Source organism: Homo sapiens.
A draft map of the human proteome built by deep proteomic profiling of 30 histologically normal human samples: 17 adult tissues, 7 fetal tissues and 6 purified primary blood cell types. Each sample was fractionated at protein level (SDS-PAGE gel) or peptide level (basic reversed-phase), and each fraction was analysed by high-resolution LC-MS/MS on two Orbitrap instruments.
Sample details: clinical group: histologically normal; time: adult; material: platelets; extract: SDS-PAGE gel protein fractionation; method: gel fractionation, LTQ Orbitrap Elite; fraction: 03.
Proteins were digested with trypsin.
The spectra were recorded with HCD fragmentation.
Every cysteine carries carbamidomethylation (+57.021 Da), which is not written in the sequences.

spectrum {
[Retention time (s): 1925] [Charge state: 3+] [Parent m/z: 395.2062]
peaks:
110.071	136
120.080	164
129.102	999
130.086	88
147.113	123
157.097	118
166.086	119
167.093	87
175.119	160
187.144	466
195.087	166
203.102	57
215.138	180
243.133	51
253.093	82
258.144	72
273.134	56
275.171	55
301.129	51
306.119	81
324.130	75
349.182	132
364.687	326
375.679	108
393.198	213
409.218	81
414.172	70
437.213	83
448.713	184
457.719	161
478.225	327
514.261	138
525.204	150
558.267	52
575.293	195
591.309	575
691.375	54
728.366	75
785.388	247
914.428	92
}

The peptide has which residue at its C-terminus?
It is arginine (R).

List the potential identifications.
GVLQ[Deamidated]GHLESSR
ID confidence: almost certain, 99%

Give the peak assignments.
a2	129.102
y5	591.309
y4	478.225
y6 2+	364.687
y7	785.388
y7 2+	393.198
b6-H2O	575.293
y8-H2O 2+	448.713
internal LQ[Deamidated]-CO	215.138
internal GH	195.087
y8 2+	457.719
y1	175.119
y9 2+	514.261
immonium H	110.071
y3	349.182
b2	157.097
y8	914.428
internal GH-CO	167.093
internal LQ[Deamidated]GH	437.213
internal Q[Deamidated]GH	324.130
y6	728.366
internal LQ[Deamidated]	243.133